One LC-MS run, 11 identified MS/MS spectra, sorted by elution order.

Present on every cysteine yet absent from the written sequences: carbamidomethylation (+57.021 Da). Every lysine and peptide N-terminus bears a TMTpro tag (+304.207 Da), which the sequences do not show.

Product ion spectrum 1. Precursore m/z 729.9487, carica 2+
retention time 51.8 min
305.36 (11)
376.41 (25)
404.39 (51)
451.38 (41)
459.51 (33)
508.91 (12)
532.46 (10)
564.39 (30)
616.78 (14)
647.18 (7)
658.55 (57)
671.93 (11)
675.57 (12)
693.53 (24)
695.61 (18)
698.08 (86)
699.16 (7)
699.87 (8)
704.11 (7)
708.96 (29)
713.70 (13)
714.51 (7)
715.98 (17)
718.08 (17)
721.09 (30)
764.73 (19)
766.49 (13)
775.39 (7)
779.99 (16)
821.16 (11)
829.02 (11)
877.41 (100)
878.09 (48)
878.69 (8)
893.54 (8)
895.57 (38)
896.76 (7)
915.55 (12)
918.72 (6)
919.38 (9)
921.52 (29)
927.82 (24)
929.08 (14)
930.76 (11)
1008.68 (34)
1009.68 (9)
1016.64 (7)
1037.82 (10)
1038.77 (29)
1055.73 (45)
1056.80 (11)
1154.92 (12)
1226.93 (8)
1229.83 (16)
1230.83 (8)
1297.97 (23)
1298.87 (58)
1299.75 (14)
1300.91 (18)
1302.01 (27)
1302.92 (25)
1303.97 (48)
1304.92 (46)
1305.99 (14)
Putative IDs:
1) VQYAELK: 0.99
Share of listed intensity explained: 28% | Stretches of unproven order: none
Assigned peaks: [(451.38, "y1"), (564.39, "y2"), (693.53, "y3"), (1055.73, "y6"), (404.39, "b1"), (532.46, "b2"), (695.61, "b3"), (766.49, "b4"), (895.57, "b5"), (1008.68, "b6"), (675.57, "y3-H2O"), (376.41, "a1"), (721.09, "parent-H2O(2+)"), (896.76, "b5 13C"), (1009.68, "b6 13C"), (1056.80, "y6 13C")]

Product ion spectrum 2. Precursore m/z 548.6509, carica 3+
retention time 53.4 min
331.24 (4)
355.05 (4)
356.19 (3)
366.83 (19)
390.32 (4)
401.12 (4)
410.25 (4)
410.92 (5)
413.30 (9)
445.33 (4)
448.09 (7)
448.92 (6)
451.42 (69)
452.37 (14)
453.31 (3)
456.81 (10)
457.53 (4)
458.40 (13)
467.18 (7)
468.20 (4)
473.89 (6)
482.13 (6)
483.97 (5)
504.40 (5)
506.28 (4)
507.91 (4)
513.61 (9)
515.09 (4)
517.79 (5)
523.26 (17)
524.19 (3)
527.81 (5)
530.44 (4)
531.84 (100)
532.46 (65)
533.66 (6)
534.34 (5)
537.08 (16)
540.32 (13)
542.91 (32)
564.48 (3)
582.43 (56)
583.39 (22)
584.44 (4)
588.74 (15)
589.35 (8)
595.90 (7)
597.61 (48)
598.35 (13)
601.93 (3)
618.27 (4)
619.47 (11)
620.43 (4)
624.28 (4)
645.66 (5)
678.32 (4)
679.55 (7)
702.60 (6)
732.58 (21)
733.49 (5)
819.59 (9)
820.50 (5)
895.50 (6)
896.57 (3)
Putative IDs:
1) SNILSNEMK: 0.99
Share of listed intensity explained: 59% | Stretches of unproven order: S1-N2, N6-E7
Assigned peaks: [(451.42, "y1"), (582.43, "y2"), (413.30, "y4(2+)"), (456.81, "y5(2+)"), (513.61, "y6(2+)"), (506.28, "b2"), (619.47, "b3"), (732.58, "b4"), (366.83, "b4(2+)"), (819.59, "b5"), (531.84, "b7(2+)"), (597.61, "b8(2+)"), (564.48, "y2-H2O"), (458.40, "b6-H2O(2+)"), (542.91, "parent-H2O(3+)"), (452.37, "y1 13C"), (583.39, "y2 13C"), (620.43, "b3 13C"), (733.49, "b4 13C"), (820.50, "b5 13C")]

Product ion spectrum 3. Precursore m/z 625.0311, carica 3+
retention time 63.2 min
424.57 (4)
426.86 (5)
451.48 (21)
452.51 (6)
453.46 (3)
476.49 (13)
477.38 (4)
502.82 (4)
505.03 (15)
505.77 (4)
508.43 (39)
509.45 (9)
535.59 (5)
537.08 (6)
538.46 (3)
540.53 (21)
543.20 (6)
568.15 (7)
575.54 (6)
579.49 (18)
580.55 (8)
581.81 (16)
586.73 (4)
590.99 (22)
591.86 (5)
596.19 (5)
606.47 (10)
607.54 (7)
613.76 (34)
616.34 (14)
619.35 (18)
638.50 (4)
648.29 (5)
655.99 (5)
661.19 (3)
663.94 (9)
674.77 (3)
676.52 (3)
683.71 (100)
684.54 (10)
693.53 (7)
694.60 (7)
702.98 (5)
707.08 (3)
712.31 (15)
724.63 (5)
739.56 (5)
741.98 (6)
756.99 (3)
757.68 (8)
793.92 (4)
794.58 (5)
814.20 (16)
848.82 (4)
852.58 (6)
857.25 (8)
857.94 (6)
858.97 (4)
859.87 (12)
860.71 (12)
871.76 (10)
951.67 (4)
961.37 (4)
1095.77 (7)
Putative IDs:
1) GDVYLVGATNAGK: 0.99
Share of listed intensity explained: 52% | Stretches of unproven order: G1-Y4
Assigned peaks: [(451.48, "y1"), (508.43, "y2"), (579.49, "y3"), (693.53, "y4"), (794.58, "y5"), (568.15, "y9(2+)"), (739.56, "b4"), (852.58, "b5"), (951.67, "b6"), (476.49, "b6(2+)"), (505.03, "b7(2+)"), (540.53, "b8(2+)"), (590.99, "b9(2+)"), (683.71, "b11(2+)"), (712.31, "b12(2+)"), (619.35, "parent-H2O(3+)"), (452.51, "y1 13C"), (509.45, "y2 13C"), (580.55, "y3 13C")]

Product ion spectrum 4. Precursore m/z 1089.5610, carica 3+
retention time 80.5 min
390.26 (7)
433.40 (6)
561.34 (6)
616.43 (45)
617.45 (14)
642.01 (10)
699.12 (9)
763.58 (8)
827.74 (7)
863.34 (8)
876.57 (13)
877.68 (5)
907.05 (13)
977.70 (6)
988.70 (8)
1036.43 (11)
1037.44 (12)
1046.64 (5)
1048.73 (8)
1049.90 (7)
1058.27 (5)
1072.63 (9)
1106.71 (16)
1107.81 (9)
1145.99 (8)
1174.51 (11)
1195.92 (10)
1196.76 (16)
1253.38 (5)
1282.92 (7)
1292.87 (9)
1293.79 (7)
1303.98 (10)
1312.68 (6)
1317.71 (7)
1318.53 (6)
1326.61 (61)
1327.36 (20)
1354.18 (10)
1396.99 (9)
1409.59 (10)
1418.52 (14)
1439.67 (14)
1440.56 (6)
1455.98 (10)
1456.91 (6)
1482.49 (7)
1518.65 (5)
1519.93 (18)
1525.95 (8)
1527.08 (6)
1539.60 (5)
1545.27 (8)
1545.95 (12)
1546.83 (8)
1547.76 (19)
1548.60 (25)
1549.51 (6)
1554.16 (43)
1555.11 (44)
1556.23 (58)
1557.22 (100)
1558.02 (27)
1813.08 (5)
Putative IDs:
1) QQTTLTEWYSAQENSFKPESQR: 0.99
Share of listed intensity explained: 37% | Stretches of unproven order: S10-A11, P18-E19, S20-R22
Assigned peaks: [(390.26, "y3"), (616.43, "y5"), (1048.73, "y6"), (1195.92, "y7"), (1282.92, "y8"), (642.01, "y8(2+)"), (1396.99, "y9"), (699.12, "y9(2+)"), (1525.95, "y10"), (827.74, "y11(2+)"), (1145.99, "y16(2+)"), (433.40, "b1"), (561.34, "b2"), (763.58, "b4"), (876.57, "b5"), (977.70, "b6"), (1106.71, "b7"), (1292.87, "b8"), (1455.98, "b9"), (1036.43, "b15(2+)"), (1326.61, "b17(2+)"), (1439.67, "b19(2+)"), (617.45, "y5 13C"), (877.68, "b5 13C"), (1049.90, "y6 13C"), (1107.81, "b7 13C"), (1293.79, "b8 13C"), (1456.91, "b9 13C"), (1527.08, "y10 13C")]

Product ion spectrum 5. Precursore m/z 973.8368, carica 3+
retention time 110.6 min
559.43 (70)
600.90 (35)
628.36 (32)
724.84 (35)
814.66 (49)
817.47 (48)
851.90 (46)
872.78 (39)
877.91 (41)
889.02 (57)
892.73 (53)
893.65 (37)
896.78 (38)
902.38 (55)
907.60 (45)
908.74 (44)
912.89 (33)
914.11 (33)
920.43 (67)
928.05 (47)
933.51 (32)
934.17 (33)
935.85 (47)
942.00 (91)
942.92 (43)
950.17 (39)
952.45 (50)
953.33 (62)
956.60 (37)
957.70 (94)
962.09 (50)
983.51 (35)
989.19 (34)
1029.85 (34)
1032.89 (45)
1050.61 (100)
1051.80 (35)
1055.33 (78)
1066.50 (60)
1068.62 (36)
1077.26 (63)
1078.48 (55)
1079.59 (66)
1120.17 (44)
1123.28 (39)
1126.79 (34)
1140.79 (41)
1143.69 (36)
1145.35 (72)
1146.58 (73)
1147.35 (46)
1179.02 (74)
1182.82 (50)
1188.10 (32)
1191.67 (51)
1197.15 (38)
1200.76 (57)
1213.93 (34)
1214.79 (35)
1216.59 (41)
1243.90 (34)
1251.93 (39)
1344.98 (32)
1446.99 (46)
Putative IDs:
1) ATQTESQPWIGSEGPSGPFVLSSPR: 0.90
Share of listed intensity explained: 14% | Stretches of unproven order: A1-Q7, P8-E13, P15-V20, L21-R25
Assigned peaks: [(559.43, "y5"), (1143.69, "y11"), (1200.76, "y12"), (600.90, "y12(2+)"), (935.85, "y18(2+)"), (1050.61, "b7"), (889.02, "b14(2+)"), (1051.80, "b7 13C")]

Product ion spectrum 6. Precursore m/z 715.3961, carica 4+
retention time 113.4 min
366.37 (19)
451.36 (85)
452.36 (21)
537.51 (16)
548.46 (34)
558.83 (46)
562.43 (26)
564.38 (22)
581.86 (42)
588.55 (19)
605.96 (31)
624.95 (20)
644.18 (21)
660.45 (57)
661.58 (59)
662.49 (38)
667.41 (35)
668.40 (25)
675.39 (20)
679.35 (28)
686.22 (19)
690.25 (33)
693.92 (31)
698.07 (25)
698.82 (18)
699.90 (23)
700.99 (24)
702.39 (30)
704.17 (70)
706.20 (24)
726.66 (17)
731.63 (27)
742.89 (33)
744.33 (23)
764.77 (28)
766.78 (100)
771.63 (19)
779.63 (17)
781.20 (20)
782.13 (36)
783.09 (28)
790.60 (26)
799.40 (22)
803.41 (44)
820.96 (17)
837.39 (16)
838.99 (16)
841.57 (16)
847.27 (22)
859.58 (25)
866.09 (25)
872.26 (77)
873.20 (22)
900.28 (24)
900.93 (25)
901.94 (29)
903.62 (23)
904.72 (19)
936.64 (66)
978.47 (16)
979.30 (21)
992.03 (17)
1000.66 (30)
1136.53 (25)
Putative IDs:
1) LELAQQEYQQLHAVWEHK: 0.99
Share of listed intensity explained: 37% | Stretches of unproven order: L1-L3, Q10-L11, A13-V14, W15-E16
Assigned peaks: [(451.36, "y1"), (588.55, "y2"), (903.62, "y4"), (537.51, "y6(2+)"), (605.96, "y7(2+)"), (726.66, "y9(2+)"), (790.60, "y10(2+)"), (872.26, "y11(2+)"), (581.86, "y11(3+)"), (936.64, "y12(2+)"), (624.95, "y12(3+)"), (1000.66, "y13(2+)"), (667.41, "y13(3+)"), (660.45, "b3"), (731.63, "b4"), (859.58, "b5"), (978.47, "b14(2+)"), (841.57, "b5-H2O"), (704.17, "b9(2+) or y14-H2O(3+)"), (452.36, "y1 13C")]

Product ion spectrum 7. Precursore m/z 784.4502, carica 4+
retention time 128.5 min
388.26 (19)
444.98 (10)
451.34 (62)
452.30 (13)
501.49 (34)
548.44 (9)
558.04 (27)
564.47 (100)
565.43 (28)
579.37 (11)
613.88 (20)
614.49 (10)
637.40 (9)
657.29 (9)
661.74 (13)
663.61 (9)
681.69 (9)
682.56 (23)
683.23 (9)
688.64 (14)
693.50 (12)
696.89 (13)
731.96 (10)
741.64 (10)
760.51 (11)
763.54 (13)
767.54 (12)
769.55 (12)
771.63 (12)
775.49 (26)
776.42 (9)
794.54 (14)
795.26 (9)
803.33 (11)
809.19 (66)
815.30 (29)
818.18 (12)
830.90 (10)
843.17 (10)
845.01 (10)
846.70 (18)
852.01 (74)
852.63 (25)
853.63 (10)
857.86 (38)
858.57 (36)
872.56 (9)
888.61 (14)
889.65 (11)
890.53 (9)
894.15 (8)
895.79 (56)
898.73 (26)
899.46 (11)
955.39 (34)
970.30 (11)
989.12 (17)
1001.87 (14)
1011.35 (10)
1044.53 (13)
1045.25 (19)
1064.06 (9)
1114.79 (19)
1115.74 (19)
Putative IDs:
1) VQQVELICEYNDLKTELK: 0.90
Share of listed intensity explained: 29% | Stretches of unproven order: V1-E5, C8-D12
Assigned peaks: [(451.34, "y1"), (564.47, "y2"), (693.50, "y3"), (794.54, "y4"), (1011.35, "y11(2+)"), (888.61, "b5"), (501.49, "b6(2+)"), (1114.79, "b7"), (898.73, "b12(2+)"), (955.39, "b13(2+)"), (452.30, "y1 13C"), (565.43, "y2 13C")]

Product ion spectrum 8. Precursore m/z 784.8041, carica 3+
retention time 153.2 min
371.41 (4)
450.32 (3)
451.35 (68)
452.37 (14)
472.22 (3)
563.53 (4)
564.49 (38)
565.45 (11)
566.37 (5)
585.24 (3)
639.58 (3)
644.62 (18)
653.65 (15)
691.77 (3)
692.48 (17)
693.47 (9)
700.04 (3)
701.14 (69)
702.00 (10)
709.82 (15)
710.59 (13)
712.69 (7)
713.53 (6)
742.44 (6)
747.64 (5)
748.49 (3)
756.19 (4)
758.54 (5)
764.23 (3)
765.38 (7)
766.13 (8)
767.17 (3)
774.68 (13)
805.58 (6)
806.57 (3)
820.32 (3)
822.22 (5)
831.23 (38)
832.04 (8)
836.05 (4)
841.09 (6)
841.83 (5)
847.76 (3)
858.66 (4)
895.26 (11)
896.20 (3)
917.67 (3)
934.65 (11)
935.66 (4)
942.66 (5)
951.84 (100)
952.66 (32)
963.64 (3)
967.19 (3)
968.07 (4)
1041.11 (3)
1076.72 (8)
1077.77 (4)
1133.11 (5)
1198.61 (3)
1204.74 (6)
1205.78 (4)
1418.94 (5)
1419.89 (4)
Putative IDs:
1) LELSTDIQTIELQIK: 0.99
Share of listed intensity explained: 73% | Stretches of unproven order: E2-S4, T5-D6
Assigned peaks: [(451.35, "y1"), (564.49, "y2"), (692.48, "y3"), (805.58, "y4"), (934.65, "y5"), (968.07, "y14(2+)"), (747.64, "b4"), (963.64, "b6"), (1076.72, "b7"), (1204.74, "b8"), (653.65, "b9(2+)"), (1418.94, "b10"), (709.82, "b10(2+)"), (774.68, "b11(2+)"), (831.23, "b12(2+)"), (951.84, "b14(2+)"), (917.67, "y5-NH3"), (644.62, "b9-H2O(2+)"), (701.14, "b10-H2O(2+)"), (942.66, "b14-H2O(2+)"), (895.26, "b13(2+) or y13-NH3(2+)"), (452.37, "y1 13C"), (565.45, "y2 13C"), (693.47, "y3 13C"), (806.57, "y4 13C"), (935.66, "y5 13C"), (1077.77, "b7 13C"), (1205.78, "b8 13C"), (1419.89, "b10 13C")]

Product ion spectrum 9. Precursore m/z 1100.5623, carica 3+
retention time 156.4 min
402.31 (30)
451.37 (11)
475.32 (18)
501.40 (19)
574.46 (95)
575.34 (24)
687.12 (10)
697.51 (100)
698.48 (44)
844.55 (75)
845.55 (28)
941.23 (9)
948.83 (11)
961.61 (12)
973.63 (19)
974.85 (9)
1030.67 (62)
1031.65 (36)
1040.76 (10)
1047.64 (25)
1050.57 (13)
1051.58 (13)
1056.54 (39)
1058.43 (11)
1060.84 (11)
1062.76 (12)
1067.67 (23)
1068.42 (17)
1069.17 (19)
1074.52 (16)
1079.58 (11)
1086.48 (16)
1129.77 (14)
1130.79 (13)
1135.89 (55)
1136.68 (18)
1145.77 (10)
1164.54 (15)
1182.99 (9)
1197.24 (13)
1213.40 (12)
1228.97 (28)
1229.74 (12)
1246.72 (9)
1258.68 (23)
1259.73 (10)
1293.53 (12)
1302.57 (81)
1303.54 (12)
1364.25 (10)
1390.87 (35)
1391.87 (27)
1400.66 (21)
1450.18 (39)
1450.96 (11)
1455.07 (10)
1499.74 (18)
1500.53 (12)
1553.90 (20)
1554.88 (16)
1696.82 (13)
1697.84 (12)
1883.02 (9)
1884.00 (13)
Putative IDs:
1) GLVPM[+15.9949]EENSIYSSWQEVGEFPVVVQR: 0.90
Share of listed intensity explained: 66% | Stretches of unproven order: G1-L2, P4-I10, S12-Q15, P21-V22, Q25-R26
Assigned peaks: [(402.31, "y3"), (501.40, "y4"), (697.51, "y6"), (844.55, "y7"), (973.63, "y8"), (1030.67, "y9"), (1129.77, "y10"), (1258.68, "y11"), (475.32, "b2"), (574.46, "b3"), (1390.87, "b10"), (1553.90, "b11"), (1086.48, "b16(2+)"), (1135.89, "b17(2+)"), (1164.54, "b18(2+)"), (1228.97, "b19(2+)"), (1302.57, "b20(2+)"), (1400.66, "b22(2+)"), (1450.18, "b23(2+)"), (1499.74, "b24(2+)"), (575.34, "b3 13C"), (698.48, "y6 13C"), (845.55, "y7 13C"), (1031.65, "y9 13C"), (1391.87, "b10 13C"), (1554.88, "b11 13C")]

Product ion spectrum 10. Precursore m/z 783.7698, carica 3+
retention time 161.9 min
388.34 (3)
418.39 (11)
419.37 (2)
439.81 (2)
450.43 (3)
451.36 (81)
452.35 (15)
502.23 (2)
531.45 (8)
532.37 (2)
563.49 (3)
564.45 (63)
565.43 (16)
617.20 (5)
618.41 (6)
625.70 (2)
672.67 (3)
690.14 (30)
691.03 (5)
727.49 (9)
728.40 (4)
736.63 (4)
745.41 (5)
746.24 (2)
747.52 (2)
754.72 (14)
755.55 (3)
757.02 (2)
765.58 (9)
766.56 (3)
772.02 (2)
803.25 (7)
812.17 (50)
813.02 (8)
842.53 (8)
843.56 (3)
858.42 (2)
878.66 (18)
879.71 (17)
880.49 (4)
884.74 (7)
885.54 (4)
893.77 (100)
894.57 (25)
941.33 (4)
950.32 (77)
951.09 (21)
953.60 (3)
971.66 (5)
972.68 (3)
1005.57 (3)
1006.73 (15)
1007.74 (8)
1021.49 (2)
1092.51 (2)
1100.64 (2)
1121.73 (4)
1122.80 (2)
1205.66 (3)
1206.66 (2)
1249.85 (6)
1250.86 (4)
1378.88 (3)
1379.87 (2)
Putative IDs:
1) ILSFIQDQEEDYLK: 0.99
Share of listed intensity explained: 79% | Stretches of unproven order: none
Assigned peaks: [(451.36, "y1"), (564.45, "y2"), (727.49, "y3"), (842.53, "y4"), (971.66, "y5"), (1100.64, "y6"), (736.63, "y9(2+)"), (418.39, "b1"), (531.45, "b2"), (618.41, "b3"), (765.58, "b4"), (878.66, "b5"), (1006.73, "b6"), (1121.73, "b7"), (1249.85, "b8"), (1378.88, "b9"), (690.14, "b9(2+)"), (754.72, "b10(2+)"), (812.17, "b11(2+)"), (893.77, "b12(2+)"), (950.32, "b13(2+)"), (953.60, "y5-H2O"), (747.52, "b4-H2O"), (419.37, "b1 13C"), (452.35, "y1 13C"), (532.37, "b2 13C"), (565.43, "y2 13C"), (728.40, "y3 13C"), (766.56, "b4 13C"), (843.56, "y4 13C"), (972.68, "y5 13C"), (1007.74, "b6 13C"), (1122.80, "b7 13C"), (1250.86, "b8 13C"), (1379.87, "b9 13C")]

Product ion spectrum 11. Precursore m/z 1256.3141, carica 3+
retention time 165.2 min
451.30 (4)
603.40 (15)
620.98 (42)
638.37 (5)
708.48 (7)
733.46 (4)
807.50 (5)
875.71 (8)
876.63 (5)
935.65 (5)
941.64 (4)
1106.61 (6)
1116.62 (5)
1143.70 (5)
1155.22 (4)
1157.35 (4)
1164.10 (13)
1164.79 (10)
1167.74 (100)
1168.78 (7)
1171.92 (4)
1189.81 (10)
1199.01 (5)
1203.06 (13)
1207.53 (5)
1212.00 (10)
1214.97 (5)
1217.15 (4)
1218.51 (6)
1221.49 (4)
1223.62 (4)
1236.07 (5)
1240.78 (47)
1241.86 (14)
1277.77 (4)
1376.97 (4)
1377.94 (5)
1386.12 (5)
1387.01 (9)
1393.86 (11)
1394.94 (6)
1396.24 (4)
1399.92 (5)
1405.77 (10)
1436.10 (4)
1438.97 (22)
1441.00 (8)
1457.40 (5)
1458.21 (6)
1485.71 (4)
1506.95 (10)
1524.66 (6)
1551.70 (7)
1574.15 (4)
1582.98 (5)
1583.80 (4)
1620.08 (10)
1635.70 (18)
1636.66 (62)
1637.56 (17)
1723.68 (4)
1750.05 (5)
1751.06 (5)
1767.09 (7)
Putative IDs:
1) NSQVGSDNSSILLFDSTQESLPPSQDIPAIFR: 0.90
Share of listed intensity explained: 33% | Stretches of unproven order: N1-V4, G5-N8, S9-I11, D15-E19, S20-L21, P23-I27, P28-I30, F31-R32
Assigned peaks: [(603.40, "y5"), (1143.70, "y10"), (1240.78, "y11"), (620.98, "y11(2+)"), (1441.00, "y13"), (733.46, "b4"), (1106.61, "b8"), (1393.86, "b11"), (1506.95, "b12"), (1620.08, "b13"), (1767.09, "b14"), (1164.10, "b19(2+)"), (1582.98, "b27(2+)"), (1723.68, "b30(2+)"), (1750.05, "b14-NH3"), (1155.22, "b19-H2O(2+)"), (1241.86, "y11 13C"), (1394.94, "b11 13C"), (1751.06, "b14-NH3 13C")]

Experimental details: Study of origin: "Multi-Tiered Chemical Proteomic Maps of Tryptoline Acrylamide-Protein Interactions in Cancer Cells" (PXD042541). The sample originates from Homo sapiens. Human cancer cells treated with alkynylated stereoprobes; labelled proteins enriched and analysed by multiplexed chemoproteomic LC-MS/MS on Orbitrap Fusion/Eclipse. Sample conditions: strain: Ramos; material: cells. The peptides come from proteins digested with trypsin. Spectra were acquired by CID fragmentation. Fragment tolerance: 0.5 m/z.